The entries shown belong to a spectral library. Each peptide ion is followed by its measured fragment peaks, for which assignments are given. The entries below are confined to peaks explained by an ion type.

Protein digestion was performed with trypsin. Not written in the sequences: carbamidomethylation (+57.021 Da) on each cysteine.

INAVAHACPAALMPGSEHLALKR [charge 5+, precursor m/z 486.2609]
104.053|24 <imm(M)>
110.071|5 <imm(H)>
155.081|3 <internal PG>
175.119|21 <y1>
228.135|5 <b2>
240.134|3 <internal PAA>
303.213|3 <y2>
369.879|27 <y10+++>
371.156|4 <internal PGSE>
477.278|9 <y8++>
503.248|9 <b10++>
505.791|20 <y9++>
508.214|11 <internal PGSEH>
538.767|14 <b11++>
554.316|100 <y10++>
600.416|13 <y5>
621.300|3 <internal PGSEHL>
677.372|3 <b7>
737.475|9 <y6>
837.398|11 <b8>
1010.577|3 <y9>
1076.532|17 <b11>
Match confidence: confident

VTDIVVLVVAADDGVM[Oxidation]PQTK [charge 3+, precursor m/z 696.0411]
129.102|27 <y1-H2O>
130.086|15 <y1-NH3>
147.113|24 <y1>
171.112|20 <internal VA>
173.128|33 <a2>
185.164|44 <internal IV-CO>
201.123|27 <b2>
213.159|40 <internal IV>
226.118|14 <internal PQ>
248.160|17 <y2>
298.139|13 <b3-H2O>
312.228|8 <internal IVV>
316.149|27 <b3>
327.165|7 <internal PQT>
425.310|14 <internal IVVL>
427.254|13 <internal DIVV>
473.271|100 <y4>
528.301|21 <b5>
620.306|35 <y5>
627.368|28 <b6>
722.442|12 <b7-H2O>
740.455|44 <b7>
776.393|23 <y7>
827.423|8 <y8-CH4SO>
839.521|32 <b8>
891.424|18 <y8>
942.452|16 <y9-CH4SO>
1006.444|27 <y9>
1013.480|7 <y10-CH4SO>
1077.476|23 <y10>
1084.518|7 <y11-CH4SO>
1148.531|26 <y11>
Match confidence: confident